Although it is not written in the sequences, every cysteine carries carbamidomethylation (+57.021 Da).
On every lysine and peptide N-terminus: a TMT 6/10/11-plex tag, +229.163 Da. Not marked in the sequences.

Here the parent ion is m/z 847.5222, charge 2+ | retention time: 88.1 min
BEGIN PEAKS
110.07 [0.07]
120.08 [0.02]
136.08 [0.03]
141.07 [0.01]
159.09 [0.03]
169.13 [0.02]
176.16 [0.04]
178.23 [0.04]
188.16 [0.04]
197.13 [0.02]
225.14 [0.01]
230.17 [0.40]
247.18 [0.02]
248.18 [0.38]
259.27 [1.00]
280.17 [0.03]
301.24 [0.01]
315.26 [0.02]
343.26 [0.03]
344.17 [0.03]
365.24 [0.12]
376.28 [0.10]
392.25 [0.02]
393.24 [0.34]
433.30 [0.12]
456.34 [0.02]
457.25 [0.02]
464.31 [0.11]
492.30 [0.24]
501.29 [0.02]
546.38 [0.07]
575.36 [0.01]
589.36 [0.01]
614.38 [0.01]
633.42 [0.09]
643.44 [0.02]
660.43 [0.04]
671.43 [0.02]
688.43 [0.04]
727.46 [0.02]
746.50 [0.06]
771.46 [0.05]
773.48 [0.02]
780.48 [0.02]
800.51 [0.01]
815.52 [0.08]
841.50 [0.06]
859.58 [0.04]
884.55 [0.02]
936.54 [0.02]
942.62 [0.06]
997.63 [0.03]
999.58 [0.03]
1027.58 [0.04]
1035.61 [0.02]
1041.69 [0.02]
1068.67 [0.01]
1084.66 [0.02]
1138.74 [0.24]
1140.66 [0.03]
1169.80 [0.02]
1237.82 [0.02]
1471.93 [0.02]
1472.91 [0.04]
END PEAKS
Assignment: YVPVM[Oxidation]LISIGK
Match probability: 80%
Other candidates: YVPVM[Oxidation]LLSIGK, 15%
Neutral mass: 1693.030 Da
Fragment ions (first sequence): 136.08 [imm(Y)], 230.17 [cleaved tag], 344.17 [int PVM[Oxidation]], 365.24 [a1], 376.28 [y1], 393.24 [b1], 433.30 [y2], 457.25 [int PVM[Oxidation]L], 464.31 [a2], 492.30 [b2], 546.38 [y3], 589.36 [b3], 633.42 [y4], 660.43 [a4], 688.43 [b4], 746.50 [y5], 771.46 [b5-64], 815.52 [parent-64(2+)], 859.58 [y6], 884.55 [b6-64], 942.62 [y7-64], 997.63 [b7-64], 1041.69 [y8-64], 1138.74 [y9-64], 1237.82 [y10-64]

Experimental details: The sample material stems from Bacillus subtilis PY79. Recorded for this sample: strain: PY79; material: mature spores; extract: high pH reversed-phase peptide fraction; fraction: 8. Proteolytic enzyme: trypsin. Instrument: Orbitrap Fusion.